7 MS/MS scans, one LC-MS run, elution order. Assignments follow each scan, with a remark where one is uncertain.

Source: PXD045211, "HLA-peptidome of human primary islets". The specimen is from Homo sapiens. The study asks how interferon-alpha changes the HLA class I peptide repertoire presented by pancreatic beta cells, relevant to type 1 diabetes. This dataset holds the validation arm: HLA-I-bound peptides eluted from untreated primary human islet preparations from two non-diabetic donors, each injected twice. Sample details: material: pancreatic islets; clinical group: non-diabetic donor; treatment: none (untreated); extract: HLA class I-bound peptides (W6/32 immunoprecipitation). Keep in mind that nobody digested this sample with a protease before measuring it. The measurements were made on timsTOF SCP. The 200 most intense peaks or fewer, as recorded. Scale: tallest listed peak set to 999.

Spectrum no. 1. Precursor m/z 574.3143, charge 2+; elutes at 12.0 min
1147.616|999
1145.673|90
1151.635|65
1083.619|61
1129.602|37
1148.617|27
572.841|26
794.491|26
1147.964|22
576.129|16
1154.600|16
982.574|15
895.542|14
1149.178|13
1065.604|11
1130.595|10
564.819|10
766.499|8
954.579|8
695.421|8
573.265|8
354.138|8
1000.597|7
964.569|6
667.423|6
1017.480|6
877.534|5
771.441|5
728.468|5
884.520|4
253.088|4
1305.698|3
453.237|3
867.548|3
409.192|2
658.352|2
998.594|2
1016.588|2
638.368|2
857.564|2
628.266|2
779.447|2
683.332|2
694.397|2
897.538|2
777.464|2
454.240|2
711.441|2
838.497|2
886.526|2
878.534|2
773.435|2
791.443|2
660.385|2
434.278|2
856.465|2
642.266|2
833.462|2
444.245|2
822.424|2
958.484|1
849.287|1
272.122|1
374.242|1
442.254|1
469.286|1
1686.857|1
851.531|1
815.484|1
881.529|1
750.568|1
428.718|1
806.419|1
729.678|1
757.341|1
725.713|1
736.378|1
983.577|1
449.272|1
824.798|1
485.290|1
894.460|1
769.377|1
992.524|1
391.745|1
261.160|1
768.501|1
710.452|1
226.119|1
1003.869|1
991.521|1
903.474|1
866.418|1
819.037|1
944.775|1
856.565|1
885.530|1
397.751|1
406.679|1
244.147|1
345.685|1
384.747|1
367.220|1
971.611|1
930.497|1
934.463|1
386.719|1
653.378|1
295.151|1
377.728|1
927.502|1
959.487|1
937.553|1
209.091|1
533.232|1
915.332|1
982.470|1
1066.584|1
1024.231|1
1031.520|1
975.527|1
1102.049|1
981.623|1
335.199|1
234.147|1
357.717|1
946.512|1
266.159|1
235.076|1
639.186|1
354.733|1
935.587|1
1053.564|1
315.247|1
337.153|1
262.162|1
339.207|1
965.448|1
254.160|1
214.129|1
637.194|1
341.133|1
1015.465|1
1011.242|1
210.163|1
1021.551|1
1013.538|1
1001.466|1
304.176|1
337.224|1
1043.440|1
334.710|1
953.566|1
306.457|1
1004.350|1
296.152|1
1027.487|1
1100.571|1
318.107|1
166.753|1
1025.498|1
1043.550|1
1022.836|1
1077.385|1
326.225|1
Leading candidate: RPAEKLVTSM[+15.9949], 0.85
Taxon: Homo sapiens | Measured neutral mass: 1146.614 Da
Peaks accounted for: 235.076 -> y2-H2O, 253.088 -> y2, 254.160 -> b2, 339.207 -> b6-H2O 2+, 354.138 -> y3, 397.751 -> b7 2+, 667.423 -> a6, 694.397 -> y6, 695.421 -> b6, 766.499 -> a7, 777.464 -> b7-NH3, 794.491 -> b7, 806.419 -> y7-NH3, 867.548 -> a8, 877.534 -> b8-H2O, 878.534 -> b8-H2O isotope, 894.460 -> y8, 895.542 -> b8, 927.502 -> y9-CH4SO, 954.579 -> a9, 964.569 -> b9-H2O, 982.574 -> b9, 983.577 -> b9 isotope, 991.521 -> y9, 992.524 -> y9 isotope, 1147.616 -> parent, 1148.617 -> parent isotope

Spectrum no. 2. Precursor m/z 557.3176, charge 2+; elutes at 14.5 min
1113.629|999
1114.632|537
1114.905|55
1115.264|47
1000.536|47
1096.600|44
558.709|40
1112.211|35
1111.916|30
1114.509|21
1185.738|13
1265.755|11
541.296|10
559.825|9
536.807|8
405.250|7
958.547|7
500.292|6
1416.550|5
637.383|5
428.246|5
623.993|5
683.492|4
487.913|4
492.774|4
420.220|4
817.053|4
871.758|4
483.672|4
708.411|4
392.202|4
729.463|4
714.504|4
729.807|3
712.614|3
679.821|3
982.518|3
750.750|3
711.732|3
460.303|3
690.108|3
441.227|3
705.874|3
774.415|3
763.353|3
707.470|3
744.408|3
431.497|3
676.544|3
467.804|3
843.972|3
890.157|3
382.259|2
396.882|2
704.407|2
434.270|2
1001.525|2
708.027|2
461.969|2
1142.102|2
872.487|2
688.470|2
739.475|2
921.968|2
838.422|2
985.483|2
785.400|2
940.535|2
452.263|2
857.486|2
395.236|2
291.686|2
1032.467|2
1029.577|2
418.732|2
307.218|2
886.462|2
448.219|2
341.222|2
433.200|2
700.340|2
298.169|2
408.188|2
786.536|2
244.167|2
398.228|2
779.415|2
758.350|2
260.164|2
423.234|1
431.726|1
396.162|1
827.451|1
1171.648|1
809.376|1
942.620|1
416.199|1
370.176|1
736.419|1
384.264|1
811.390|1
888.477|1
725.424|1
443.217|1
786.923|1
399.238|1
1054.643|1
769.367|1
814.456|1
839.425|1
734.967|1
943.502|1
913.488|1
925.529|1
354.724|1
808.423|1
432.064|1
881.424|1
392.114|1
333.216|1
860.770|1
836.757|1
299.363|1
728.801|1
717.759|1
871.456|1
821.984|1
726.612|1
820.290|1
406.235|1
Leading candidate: no peptide assigned
Measured neutral mass: 1112.621 Da

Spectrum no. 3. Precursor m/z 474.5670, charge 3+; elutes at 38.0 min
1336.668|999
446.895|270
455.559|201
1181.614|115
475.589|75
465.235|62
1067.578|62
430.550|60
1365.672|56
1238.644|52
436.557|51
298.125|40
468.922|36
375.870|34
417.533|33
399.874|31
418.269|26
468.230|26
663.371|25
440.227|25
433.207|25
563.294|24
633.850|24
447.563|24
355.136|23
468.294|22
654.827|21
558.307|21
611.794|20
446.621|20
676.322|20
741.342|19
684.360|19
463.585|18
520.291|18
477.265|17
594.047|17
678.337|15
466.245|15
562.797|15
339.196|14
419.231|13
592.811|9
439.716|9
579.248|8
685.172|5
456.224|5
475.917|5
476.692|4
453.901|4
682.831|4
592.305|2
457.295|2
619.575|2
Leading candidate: no reliable match
Measured neutral mass: 1420.679 Da

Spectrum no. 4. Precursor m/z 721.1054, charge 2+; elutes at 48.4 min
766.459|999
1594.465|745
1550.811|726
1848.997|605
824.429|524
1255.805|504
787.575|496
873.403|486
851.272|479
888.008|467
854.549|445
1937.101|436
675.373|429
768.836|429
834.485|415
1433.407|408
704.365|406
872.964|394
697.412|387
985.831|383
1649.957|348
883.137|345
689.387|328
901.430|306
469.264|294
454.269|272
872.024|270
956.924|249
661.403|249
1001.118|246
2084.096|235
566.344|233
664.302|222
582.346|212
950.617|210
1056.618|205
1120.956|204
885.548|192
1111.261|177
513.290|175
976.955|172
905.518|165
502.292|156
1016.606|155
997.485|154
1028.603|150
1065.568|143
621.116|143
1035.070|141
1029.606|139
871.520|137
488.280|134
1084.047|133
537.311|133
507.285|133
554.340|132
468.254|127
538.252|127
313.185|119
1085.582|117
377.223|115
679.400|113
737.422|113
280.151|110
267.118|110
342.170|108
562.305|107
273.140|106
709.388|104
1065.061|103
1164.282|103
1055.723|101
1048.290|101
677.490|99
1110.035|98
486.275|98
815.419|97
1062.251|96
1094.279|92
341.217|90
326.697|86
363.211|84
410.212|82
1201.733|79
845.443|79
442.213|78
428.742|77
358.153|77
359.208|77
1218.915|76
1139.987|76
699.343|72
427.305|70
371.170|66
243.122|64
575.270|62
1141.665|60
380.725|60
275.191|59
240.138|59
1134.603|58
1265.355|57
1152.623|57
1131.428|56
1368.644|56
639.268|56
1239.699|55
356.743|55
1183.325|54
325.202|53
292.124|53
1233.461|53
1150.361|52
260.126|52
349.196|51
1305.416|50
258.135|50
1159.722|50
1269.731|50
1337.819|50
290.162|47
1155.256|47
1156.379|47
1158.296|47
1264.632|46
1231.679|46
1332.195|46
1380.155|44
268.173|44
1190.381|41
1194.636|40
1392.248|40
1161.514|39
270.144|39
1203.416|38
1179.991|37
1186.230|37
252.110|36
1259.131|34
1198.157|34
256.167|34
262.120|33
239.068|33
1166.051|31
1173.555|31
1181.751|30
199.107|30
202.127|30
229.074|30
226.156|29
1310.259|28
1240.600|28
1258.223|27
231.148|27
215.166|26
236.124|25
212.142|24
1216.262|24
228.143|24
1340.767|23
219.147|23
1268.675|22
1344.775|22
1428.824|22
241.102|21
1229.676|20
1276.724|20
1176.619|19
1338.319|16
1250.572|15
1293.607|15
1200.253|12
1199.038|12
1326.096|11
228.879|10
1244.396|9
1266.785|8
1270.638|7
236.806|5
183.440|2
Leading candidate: no peptide assigned
Measured neutral mass: 1440.196 Da

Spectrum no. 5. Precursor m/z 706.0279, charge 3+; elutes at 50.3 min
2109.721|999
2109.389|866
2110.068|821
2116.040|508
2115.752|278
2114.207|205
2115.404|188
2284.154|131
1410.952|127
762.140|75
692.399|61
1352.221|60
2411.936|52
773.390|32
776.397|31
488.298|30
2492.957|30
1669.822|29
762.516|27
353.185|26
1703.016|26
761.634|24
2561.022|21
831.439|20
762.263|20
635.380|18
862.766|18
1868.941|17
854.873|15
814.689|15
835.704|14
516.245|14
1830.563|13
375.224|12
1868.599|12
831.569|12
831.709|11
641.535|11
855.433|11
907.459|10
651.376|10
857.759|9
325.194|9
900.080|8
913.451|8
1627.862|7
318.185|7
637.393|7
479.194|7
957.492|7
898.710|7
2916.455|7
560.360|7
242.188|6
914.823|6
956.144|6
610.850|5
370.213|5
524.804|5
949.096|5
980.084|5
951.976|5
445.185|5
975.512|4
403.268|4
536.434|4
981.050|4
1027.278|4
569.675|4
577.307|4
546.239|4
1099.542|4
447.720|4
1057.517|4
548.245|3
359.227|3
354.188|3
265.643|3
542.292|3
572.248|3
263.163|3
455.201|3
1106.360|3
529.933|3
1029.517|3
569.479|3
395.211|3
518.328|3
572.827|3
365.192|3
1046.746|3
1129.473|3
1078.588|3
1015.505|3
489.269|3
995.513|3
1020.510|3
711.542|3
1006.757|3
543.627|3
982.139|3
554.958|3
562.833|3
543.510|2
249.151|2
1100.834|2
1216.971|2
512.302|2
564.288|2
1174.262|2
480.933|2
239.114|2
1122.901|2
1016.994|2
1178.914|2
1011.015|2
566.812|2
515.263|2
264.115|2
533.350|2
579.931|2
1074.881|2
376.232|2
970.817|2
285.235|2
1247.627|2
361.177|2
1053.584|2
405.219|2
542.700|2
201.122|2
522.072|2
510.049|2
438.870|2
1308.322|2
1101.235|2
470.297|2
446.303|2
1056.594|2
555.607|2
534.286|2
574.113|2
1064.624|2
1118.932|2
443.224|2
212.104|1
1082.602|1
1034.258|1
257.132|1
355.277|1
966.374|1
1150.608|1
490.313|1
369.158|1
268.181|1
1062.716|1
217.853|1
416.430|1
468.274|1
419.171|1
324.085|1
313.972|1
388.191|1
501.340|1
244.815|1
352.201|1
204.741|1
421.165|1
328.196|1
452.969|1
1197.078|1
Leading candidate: no confident match
Measured neutral mass: 2115.062 Da

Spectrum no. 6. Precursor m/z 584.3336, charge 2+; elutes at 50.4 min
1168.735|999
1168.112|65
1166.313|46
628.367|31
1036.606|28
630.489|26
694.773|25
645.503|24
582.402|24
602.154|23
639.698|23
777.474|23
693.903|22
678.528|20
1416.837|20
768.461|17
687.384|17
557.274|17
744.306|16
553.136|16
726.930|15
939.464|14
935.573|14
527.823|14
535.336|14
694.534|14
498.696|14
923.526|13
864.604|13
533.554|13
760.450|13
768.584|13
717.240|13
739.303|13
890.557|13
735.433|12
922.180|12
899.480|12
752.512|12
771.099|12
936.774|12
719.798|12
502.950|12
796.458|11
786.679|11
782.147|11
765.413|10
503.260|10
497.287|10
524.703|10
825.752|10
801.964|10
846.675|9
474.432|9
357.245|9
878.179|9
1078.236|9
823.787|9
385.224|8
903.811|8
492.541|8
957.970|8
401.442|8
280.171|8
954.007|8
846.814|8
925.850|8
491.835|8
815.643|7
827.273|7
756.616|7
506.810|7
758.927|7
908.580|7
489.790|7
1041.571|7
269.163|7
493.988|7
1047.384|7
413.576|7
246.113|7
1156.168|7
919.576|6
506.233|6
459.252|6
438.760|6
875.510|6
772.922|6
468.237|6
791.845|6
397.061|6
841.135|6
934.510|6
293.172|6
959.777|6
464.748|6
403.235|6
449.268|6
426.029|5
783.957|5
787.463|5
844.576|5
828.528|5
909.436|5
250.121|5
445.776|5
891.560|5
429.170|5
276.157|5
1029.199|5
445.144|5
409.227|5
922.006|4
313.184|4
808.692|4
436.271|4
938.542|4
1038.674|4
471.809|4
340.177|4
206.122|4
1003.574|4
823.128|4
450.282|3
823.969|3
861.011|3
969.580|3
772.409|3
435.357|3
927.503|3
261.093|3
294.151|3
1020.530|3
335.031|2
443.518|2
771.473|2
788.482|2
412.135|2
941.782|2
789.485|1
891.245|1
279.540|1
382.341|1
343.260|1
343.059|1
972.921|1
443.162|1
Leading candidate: none found
Measured neutral mass: 1166.653 Da

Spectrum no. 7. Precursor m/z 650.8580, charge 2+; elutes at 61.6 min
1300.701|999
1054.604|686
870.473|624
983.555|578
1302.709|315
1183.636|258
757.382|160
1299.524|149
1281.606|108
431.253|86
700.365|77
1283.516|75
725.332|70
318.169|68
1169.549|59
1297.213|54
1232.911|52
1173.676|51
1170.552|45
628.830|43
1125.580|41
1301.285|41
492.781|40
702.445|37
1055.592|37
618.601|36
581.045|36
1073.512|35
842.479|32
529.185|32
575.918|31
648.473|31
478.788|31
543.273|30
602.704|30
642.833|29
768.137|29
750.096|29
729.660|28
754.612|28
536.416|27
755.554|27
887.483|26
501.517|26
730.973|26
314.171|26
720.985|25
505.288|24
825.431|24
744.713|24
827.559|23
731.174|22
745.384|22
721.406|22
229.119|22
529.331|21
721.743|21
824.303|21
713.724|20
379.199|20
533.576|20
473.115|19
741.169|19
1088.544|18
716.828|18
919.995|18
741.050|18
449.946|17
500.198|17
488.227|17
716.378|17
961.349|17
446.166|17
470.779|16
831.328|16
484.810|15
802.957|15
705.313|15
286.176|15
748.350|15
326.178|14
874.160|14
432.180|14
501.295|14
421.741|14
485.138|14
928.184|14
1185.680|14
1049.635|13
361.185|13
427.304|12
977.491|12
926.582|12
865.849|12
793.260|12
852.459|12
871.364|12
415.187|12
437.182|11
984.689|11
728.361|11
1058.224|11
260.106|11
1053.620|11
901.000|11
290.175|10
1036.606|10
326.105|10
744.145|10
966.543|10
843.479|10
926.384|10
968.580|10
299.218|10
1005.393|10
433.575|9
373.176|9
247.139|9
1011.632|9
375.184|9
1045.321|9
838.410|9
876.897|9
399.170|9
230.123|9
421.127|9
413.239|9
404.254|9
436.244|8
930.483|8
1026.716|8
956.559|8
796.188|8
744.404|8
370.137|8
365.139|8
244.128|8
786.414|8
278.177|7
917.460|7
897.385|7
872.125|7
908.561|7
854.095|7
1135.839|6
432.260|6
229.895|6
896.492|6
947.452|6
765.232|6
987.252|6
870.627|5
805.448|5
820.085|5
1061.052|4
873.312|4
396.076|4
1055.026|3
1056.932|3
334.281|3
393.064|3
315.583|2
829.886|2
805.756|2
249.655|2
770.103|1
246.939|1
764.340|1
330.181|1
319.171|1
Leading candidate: no reliable match
Measured neutral mass: 1299.701 Da